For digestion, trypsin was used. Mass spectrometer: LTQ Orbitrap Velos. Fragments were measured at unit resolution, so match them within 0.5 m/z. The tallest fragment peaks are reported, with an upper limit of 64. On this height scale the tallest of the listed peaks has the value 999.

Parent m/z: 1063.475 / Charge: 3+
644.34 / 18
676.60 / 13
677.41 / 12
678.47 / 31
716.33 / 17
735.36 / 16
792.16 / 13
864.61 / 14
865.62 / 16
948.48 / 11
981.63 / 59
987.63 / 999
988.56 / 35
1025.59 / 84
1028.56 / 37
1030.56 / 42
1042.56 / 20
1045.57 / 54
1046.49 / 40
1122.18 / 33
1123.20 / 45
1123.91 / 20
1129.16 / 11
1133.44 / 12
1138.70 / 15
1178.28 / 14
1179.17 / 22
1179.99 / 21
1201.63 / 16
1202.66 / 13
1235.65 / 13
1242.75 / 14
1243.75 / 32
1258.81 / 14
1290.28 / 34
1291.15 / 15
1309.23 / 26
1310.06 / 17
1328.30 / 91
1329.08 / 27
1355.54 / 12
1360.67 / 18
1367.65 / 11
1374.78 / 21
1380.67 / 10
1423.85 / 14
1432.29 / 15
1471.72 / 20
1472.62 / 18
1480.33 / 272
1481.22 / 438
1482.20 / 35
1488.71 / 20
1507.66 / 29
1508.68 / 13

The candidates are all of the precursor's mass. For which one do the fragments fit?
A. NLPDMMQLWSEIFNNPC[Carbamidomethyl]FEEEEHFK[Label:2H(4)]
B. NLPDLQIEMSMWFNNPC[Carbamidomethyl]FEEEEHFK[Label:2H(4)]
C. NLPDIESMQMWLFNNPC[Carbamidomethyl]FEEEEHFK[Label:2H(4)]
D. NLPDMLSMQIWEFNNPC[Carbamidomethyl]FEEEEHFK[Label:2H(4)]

NLPDMMQLWSEIFNNPC[Carbamidomethyl]FEEEEHFK[Label:2H(4)] (A). Tally of matched b and y ions: 15 for A, 10 for B, 10 for C and 11 for D.

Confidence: high
Labelled peaks: 1481.22 (y23^2), 1025.59 (y24^3), 1030.56 (y16^2), 678.47 (y10^2)